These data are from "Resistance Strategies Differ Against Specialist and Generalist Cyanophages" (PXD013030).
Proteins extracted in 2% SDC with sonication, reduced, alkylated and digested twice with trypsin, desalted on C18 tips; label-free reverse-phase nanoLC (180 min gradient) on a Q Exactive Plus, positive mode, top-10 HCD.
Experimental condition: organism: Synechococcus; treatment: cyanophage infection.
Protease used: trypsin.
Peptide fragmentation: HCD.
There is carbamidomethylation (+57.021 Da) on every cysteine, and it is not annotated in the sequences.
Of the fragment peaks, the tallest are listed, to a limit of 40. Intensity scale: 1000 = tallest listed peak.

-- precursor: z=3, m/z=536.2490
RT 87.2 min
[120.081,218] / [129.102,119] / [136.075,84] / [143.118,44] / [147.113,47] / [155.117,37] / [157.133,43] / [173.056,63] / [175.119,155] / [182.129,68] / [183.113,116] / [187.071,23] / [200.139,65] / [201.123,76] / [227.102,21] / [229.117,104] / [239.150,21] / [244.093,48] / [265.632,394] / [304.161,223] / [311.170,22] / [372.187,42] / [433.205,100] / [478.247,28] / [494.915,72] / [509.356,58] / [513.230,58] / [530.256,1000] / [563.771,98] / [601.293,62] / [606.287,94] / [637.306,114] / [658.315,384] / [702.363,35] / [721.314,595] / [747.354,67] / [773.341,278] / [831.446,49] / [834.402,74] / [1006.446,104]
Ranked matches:
#1 KQDYADIDGAPEER, probability 0.99
Calculated mass: 1605.7271 Da; Share of listed intensity explained: 80%; Observed mass: 1605.725 Da; Termini: one end was not made by the enzyme
Fragment annotation: 120.081 b2-H2O 2+ | 136.075 imm Y | 173.056 internal DG | 175.119 y1 | 187.071 internal AD | 201.123 internal DI-CO | 227.102 internal PE | 229.117 internal DI | 239.150 b2-H2O | 244.093 internal QD | 265.632 y4 2+ | 304.161 y2 | 372.187 b3 | 433.205 y3 | 513.230 y4-NH3 | 530.256 y4 | 601.293 y5 | 606.287 b5 | 658.315 y6 | 721.314 b6 | 773.341 y7 | 834.402 b7 | 1006.446 b9